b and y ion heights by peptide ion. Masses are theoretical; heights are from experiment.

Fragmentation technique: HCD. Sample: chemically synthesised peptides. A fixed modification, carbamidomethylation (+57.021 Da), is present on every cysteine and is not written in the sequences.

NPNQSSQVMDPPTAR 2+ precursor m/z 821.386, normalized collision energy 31
541.309 / 100 [y5]
444.257 / 24 [y4]
175.119 / 20 [y1]
212.103 / 15 [b2]
454.204 / 6 [b4]
886.445 / 6 [y8]
628.269 / 5 [b6]
246.156 / 4 [y2]
1188.568 / 4 [y11]
326.146 / 4 [b3]
656.336 / 3 [y6]
787.377 / 2 [y7]
1014.504 / 2 [y9]
1316.626 / 1 [y12]
347.204 / 1 [y3]
1101.463 / 1 [b10]
1101.536 / 1 [y10]
756.327 / 1 [b7]
394.192 / 1 [y7 2+]
507.755 / 1 [y9 2+]
855.396 / 1 [b8]

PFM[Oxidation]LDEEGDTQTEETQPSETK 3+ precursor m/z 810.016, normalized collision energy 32
561.288 / 100 [y5]
1149.527 / 65 [y10]
790.394 / 26 [y7]
919.437 / 24 [y8]
392.164 / 21 [b3]
1050.408 / 19 [b9]
878.360 / 17 [b7]
1048.479 / 17 [y9]
620.275 / 16 [b5]
248.160 / 15 [y2]
749.317 / 13 [b6]
505.248 / 13 [b4]
464.235 / 10 [y4]
147.113 / 10 [y1]
245.128 / 6 [b2]
1151.456 / 6 [b10]
689.346 / 5 [y6]
460.222 / 4 [y8 2+]
935.382 / 3 [b8]
377.203 / 3 [y3]
1277.586 / 2 [y11]
1380.562 / 2 [b12]
1279.515 / 2 [b11]
395.701 / 1 [y7 2+]
232.621 / 1 [y4 2+]
1509.605 / 1 [b13]
1867.754 / 1 [b16]
1378.633 / 1 [y12]
575.267 / 1 [y10 2+]
1493.660 / 1 [y13]

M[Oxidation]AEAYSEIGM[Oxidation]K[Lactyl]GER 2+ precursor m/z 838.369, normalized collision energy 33
219.080 / 100 [b2]
348.122 / 96 [b3]
1094.515 / 87 [y9]
765.356 / 65 [y6]
1328.615 / 54 [y11]
175.119 / 54 [y1]
1257.578 / 52 [y10]
419.159 / 46 [b4]
878.440 / 36 [y7]
1007.483 / 27 [y8]
361.183 / 22 [y3]
1457.658 / 20 [y12]
561.299 / 14 [y4]
1528.695 / 7 [y13]
582.223 / 7 [b5]
708.334 / 6 [y5]
304.162 / 3 [y2]

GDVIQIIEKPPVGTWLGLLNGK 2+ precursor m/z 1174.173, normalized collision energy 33
1351.773 / 100 [y13]
272.124 / 89 [b3]
513.267 / 65 [b5]
385.208 / 59 [b4]
626.351 / 59 [b6]
318.177 / 32 [y3]
431.261 / 21 [y4]
601.367 / 19 [y6]
204.134 / 18 [y2]
739.435 / 17 [b7]
1058.599 / 16 [y10]
676.390 / 15 [y13 2+]
147.113 / 14 [y1]
714.451 / 12 [y7]
740.438 / 9 [y14 2+]
1608.911 / 8 [y15]

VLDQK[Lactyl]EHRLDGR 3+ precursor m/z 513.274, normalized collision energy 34
663.331 / 100 [y10 2+]
719.873 / 47 [y11 2+]
232.140 / 44 [y2]
605.818 / 32 [y9 2+]
541.789 / 11 [y8 2+]
377.209 / 10 [y6 2+]
175.119 / 10 [y1]
213.160 / 8 [b2]
441.731 / 4 [y7 2+]
460.251 / 3 [y4]
308.680 / 2 [y5 2+]
328.187 / 1 [b3]
753.411 / 1 [y6]
347.167 / 1 [y3]
456.245 / 1 [b4]

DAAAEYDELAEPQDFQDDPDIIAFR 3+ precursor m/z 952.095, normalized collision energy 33
831.472 / 100 [y7]
1061.526 / 34 [y9]
258.108 / 26 [b3]
619.393 / 25 [y5]
393.224 / 25 [y3]
946.499 / 24 [y8]
1189.585 / 22 [y10]
506.309 / 20 [y4]
175.119 / 18 [y1]
1451.680 / 18 [y12]
838.899 / 18 [y14 2+]
187.071 / 17 [b2]
1336.653 / 14 [y11]
329.146 / 13 [b4]
458.188 / 11 [b5]
322.187 / 9 [y2]
865.321 / 9 [b8]
978.405 / 8 [b9]
1676.792 / 8 [y14]
621.251 / 4 [b6]
734.420 / 4 [y6]
1049.442 / 3 [b10]
736.278 / 3 [b7]
1178.485 / 3 [b11]
416.240 / 3 [y7 2+]
1579.739 / 2 [y13]

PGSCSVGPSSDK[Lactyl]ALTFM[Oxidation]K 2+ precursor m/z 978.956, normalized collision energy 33
1369.667 / 100 [y12]
294.148 / 85 [y2]
1312.645 / 67 [y11]
242.114 / 59 [b3]
542.264 / 52 [y4]
155.081 / 50 [b2]
645.266 / 42 [b7]
441.217 / 38 [y3]
147.113 / 38 [y1]
655.348 / 35 [y5]

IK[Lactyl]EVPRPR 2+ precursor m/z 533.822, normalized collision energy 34
477.280 / 100 [y7 2+]
753.437 / 78 [y6]
314.207 / 76 [b2]
525.326 / 72 [y4]
443.250 / 64 [b3]
175.119 / 58 [y1]
312.701 / 57 [y5 2+]
272.172 / 52 [y2]
953.553 / 28 [y7]
624.394 / 25 [y5]
892.525 / 14 [b7]
263.166 / 13 [y4 2+]
795.472 / 13 [b6]
542.318 / 10 [b4]
377.222 / 7 [y6 2+]

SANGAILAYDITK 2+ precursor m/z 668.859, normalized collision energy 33
823.456 / 100 [y7]
936.540 / 62 [y8]
710.372 / 61 [y6]
639.335 / 28 [y5]
1064.599 / 28 [y10]
248.160 / 24 [y2]
159.076 / 20 [b2]
476.271 / 19 [y4]
361.245 / 17 [y3]
1007.577 / 13 [y9]
330.141 / 12 [b4]
401.178 / 12 [b5]
147.113 / 12 [y1]
1178.642 / 10 [y11]
273.119 / 4 [b3]
514.262 / 3 [b6]
627.346 / 1 [b7]